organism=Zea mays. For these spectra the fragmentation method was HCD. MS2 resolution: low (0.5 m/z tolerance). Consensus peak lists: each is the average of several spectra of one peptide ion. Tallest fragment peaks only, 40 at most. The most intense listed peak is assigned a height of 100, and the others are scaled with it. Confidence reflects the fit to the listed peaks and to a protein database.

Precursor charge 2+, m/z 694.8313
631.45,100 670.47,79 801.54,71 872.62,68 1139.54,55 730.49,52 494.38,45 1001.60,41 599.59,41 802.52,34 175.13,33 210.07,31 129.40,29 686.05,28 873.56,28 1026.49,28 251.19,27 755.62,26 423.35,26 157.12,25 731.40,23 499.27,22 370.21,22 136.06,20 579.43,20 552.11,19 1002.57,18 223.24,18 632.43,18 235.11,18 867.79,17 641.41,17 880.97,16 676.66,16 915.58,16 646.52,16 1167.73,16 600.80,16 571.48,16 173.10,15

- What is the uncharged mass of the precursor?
  The m/z less the proton mass (1.00728), all multiplied by 2, is 1387.648 Da.

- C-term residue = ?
  Arginine, written R.

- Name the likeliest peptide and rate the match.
  DGGGTEAAVHATFR (prob. 0.99)

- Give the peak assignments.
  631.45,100 [y5] 670.47,79 [?] 801.54,71 [y7] 872.62,68 [y8] 1139.54,55 [?] 730.49,52 [y6] 494.38,45 [y4] 1001.60,41 [y9] 599.59,41 [?] 802.52,34 [y7 isotope] 175.13,33 [y1] 210.07,31 [?] 129.40,29 [?] 686.05,28 [parent-H2O²⁺] 873.56,28 [y8 isotope] 1026.49,28 [?] 251.19,27 [?] 755.62,26 [?] 423.35,26 [y3] 157.12,25 [y1-H2O] 731.40,23 [y6 isotope] 499.27,22 [b6-H2O] 370.21,22 [b5-H2O] 136.06,20 [?] 579.43,20 [?] 552.11,19 [y10²⁺] 1002.57,18 [y9 isotope] 223.24,18 [?] 632.43,18 [y5 isotope] 235.11,18 [?] 867.79,17 [?] 641.41,17 [b8-H2O] 880.97,16 [?] 676.66,16 [?] 915.58,16 [?] 646.52,16 [?] 1167.73,16 [?] 600.80,16 [?] 571.48,16 [y11-H2O²⁺] 173.10,15 [b2]